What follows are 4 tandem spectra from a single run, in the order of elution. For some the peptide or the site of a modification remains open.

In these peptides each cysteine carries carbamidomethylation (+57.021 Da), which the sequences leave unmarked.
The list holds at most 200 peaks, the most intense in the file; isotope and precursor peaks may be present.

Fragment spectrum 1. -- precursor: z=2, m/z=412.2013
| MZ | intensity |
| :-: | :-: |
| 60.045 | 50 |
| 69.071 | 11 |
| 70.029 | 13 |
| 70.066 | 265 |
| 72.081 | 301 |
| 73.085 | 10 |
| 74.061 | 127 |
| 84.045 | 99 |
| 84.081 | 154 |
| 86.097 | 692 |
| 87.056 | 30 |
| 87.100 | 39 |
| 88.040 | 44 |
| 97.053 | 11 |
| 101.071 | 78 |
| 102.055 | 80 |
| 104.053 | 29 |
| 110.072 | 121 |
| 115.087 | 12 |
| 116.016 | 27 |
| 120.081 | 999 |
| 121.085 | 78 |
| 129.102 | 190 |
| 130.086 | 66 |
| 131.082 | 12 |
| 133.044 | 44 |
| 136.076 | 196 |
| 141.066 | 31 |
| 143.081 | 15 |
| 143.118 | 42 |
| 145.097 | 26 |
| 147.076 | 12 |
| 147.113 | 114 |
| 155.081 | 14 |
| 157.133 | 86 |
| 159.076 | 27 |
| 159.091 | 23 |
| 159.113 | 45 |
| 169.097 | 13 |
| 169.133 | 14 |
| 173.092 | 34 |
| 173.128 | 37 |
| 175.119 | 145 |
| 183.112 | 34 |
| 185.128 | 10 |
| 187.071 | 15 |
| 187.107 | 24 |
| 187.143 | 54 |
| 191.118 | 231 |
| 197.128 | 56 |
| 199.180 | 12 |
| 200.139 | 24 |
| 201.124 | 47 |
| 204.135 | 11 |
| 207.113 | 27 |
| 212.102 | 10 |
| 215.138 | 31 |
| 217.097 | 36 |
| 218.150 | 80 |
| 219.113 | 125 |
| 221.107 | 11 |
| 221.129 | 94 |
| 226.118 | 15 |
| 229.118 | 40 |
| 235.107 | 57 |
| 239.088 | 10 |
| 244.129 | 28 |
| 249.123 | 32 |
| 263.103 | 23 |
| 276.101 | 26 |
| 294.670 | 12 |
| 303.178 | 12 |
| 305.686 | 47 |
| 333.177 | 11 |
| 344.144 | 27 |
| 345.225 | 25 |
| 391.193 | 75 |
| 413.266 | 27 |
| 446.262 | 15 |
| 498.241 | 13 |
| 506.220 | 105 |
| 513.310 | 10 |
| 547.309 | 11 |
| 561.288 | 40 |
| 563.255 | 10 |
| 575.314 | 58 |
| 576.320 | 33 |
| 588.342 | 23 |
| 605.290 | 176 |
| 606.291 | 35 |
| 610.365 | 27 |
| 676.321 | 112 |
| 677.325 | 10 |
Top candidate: FAVDTDR
Estimated confidence: moderate
Neutral mass: 822.388 Da
Fragment matches: 175.119 (y(1)), 391.193 (y(3)), 506.220 (y(4)), 605.290 (y(5)), 676.321 (y(6)), 219.113 (b(2)), 191.118 (a(2)), 72.081 (V immonium), 74.061 (T immonium), 88.040 (D immonium), 120.081 (F immonium), 73.085 (V immonium 13C), 121.085 (F immonium 13C), 606.291 (y(5) 13C), 677.325 (y(6) 13C)

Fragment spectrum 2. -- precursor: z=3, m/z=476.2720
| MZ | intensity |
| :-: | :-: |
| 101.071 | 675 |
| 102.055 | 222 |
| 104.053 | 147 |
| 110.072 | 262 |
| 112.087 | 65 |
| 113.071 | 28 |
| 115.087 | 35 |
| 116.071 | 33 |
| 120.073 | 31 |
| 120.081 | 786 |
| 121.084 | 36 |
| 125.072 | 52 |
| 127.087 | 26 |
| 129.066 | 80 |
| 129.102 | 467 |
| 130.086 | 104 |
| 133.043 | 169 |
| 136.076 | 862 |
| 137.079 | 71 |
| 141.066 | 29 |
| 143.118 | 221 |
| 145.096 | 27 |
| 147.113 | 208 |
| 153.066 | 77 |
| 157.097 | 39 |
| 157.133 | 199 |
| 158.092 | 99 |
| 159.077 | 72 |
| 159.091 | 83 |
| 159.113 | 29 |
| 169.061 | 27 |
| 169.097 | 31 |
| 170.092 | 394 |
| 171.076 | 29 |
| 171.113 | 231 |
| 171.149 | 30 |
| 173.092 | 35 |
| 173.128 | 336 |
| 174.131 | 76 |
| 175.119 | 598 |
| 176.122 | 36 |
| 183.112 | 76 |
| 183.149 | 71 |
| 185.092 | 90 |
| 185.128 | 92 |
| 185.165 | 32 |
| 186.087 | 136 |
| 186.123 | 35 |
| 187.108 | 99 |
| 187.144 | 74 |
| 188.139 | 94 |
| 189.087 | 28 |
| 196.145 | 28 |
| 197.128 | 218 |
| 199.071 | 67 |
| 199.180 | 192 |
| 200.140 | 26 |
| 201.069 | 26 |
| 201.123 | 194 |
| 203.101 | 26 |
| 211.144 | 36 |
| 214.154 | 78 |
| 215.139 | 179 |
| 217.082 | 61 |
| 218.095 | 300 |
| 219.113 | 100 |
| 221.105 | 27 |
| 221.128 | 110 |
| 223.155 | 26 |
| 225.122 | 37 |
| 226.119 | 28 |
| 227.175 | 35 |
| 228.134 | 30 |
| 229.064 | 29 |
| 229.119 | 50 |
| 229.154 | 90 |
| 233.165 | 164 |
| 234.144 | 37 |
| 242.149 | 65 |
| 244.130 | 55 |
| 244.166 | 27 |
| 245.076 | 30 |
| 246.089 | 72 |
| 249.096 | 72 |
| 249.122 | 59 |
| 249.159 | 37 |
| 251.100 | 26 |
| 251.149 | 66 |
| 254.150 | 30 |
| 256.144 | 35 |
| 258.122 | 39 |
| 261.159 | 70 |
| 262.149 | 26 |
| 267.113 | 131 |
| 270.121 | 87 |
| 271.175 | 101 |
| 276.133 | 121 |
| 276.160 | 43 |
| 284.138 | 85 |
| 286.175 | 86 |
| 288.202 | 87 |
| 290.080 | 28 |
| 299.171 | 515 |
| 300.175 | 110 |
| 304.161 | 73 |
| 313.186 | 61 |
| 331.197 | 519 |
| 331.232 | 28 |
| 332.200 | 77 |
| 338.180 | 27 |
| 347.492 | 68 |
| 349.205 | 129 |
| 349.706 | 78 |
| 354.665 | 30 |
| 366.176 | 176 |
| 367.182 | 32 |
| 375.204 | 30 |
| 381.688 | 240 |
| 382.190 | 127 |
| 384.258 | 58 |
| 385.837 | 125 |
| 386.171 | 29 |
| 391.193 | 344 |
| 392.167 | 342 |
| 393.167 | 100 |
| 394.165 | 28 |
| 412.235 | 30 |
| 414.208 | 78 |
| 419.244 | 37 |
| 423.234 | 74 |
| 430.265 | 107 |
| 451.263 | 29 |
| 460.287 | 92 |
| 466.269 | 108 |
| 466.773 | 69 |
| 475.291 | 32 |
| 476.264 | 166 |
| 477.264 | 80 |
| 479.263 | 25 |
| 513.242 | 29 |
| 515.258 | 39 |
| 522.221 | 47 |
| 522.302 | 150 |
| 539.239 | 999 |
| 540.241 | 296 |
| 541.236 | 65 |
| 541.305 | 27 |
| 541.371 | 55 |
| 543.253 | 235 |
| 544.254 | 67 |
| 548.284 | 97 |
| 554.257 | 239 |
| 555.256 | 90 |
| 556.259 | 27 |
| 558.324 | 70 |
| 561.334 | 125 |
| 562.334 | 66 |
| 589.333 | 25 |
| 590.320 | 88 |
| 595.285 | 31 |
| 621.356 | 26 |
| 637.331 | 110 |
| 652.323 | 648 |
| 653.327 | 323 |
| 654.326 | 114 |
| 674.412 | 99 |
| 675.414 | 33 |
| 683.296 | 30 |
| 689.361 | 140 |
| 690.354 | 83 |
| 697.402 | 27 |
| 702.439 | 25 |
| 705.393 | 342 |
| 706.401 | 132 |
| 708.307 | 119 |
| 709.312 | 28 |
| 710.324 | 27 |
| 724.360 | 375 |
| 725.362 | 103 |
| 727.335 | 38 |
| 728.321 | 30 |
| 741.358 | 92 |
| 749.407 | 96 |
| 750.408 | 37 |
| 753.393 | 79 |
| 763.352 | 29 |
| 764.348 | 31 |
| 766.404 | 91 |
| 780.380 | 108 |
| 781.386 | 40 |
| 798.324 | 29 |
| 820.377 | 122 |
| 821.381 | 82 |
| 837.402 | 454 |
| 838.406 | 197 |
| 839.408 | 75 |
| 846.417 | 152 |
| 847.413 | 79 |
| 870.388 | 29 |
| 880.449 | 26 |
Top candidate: unassigned
Neutral mass: 1425.794 Da

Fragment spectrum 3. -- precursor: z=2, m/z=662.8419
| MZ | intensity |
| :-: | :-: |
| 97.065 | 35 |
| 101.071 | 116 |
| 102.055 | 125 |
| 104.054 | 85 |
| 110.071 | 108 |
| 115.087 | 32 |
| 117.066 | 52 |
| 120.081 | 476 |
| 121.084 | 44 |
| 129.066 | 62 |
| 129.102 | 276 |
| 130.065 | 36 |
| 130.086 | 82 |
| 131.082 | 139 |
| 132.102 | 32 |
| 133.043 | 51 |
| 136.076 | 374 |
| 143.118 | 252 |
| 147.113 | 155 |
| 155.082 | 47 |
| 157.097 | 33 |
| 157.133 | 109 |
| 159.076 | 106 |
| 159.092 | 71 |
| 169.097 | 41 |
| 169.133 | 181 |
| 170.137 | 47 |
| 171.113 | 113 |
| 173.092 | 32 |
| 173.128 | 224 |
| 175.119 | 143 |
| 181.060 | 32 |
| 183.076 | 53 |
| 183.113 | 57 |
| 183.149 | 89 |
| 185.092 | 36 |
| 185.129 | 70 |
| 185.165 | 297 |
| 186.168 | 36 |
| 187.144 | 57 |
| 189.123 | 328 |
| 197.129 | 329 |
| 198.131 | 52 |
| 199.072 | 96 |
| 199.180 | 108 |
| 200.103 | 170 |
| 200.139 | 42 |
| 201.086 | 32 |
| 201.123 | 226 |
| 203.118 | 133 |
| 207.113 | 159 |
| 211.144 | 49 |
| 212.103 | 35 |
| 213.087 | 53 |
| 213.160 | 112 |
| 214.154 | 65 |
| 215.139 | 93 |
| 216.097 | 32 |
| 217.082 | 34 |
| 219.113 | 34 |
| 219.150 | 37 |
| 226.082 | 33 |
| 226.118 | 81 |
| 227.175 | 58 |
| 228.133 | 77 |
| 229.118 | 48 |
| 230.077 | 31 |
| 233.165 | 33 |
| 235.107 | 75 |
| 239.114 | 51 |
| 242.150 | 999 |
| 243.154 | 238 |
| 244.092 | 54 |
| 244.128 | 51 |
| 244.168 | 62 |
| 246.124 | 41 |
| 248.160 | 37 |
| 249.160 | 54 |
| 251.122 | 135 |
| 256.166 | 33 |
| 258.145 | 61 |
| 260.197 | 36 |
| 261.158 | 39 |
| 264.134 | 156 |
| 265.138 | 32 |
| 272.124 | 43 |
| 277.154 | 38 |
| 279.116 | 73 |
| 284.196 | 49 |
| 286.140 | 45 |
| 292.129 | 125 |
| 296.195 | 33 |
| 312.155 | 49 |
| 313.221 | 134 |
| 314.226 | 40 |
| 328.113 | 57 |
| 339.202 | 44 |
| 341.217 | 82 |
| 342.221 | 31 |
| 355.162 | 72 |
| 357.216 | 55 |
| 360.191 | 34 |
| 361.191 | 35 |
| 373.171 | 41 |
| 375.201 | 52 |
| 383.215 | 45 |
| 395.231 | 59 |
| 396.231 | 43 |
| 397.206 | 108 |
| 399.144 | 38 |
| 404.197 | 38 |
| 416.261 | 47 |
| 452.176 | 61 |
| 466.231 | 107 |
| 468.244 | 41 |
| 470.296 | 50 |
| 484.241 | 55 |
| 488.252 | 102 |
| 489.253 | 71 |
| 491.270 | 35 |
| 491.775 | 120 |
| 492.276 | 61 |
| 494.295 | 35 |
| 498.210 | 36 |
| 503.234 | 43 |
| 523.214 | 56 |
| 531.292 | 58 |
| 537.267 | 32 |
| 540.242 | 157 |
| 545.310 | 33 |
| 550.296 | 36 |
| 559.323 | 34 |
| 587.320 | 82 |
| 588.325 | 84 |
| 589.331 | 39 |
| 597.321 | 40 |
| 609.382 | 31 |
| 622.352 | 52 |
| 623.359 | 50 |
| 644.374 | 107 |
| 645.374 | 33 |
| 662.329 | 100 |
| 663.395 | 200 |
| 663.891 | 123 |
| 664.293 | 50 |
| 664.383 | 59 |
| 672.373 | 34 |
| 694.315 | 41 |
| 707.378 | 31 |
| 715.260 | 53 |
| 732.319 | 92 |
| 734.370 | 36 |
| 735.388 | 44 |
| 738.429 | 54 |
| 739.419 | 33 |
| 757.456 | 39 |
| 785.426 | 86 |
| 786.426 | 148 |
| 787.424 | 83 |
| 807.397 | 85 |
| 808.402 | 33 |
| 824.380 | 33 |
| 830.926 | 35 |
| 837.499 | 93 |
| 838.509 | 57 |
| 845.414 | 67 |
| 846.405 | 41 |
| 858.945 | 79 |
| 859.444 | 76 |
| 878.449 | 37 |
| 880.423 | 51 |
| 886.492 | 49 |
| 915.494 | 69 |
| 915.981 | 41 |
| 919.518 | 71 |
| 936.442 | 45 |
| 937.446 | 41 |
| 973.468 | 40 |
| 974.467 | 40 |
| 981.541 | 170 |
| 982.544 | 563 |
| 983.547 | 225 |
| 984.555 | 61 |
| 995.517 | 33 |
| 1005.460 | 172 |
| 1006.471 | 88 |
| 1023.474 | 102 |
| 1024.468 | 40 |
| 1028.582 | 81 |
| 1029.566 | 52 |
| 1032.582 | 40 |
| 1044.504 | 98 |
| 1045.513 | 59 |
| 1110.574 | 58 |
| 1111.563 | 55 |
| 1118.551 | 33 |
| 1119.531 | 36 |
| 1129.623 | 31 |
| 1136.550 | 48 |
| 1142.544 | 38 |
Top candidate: no reliable match
Neutral mass: 1323.669 Da

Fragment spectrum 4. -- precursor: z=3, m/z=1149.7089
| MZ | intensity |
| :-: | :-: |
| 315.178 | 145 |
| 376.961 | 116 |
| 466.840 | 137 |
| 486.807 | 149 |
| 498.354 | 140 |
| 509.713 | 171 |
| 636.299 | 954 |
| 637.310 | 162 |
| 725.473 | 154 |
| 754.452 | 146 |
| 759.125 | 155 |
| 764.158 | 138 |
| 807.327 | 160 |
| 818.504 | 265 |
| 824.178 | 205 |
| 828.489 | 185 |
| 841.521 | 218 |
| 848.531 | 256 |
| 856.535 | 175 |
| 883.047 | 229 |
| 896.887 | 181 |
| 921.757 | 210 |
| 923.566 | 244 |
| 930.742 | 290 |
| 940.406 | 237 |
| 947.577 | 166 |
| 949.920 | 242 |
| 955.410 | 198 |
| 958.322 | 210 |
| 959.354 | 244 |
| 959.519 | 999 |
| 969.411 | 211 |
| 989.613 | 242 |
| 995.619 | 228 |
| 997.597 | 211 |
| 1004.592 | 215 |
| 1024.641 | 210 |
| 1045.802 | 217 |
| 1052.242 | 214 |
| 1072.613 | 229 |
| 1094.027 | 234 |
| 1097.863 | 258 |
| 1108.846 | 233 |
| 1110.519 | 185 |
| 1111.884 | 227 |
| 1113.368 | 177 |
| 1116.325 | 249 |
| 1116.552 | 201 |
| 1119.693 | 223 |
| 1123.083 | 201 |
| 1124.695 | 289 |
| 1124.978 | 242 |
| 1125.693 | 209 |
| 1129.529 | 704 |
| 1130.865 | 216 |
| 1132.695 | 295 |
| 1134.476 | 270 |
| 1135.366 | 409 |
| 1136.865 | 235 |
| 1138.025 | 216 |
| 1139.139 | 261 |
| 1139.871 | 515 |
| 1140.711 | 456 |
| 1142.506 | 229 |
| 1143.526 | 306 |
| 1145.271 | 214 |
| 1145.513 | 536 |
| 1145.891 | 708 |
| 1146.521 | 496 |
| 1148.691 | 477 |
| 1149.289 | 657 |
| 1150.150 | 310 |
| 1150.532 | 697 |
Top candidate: no reliable match
Neutral mass: 3446.105 Da

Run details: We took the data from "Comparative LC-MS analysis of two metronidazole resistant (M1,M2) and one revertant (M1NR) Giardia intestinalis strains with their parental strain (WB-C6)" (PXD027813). The sample was sourced from Giardia lamblia ATCC 50803. Experimental condition: material: trophozoite cells; medium: TYI-S-33; strain: WB-C6; genotype: parental, metronidazole sensitive. Enzymatic digestion was performed using trypsin. Note that the data were acquired on Q Exactive Plus with HCD fragmentation.